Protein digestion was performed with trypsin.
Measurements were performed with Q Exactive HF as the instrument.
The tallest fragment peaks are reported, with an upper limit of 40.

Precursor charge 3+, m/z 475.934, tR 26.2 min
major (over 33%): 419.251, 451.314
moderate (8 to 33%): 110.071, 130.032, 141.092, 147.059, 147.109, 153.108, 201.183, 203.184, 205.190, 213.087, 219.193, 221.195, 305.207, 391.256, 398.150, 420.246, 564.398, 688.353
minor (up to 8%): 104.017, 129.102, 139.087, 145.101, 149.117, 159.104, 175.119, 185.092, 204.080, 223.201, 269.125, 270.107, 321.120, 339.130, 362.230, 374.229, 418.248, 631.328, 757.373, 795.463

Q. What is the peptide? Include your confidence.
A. (+304.21)-NPDGC(+71.04)LK(+304.21), probability 90%

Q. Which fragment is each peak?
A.
419.251	b(1)
451.314	y(1)
564.398	y(2)
305.207	cleaved tag
391.256	a(1)
688.353	b(4)
631.328	b(3)
270.107	internal-PDG
795.463	y(4)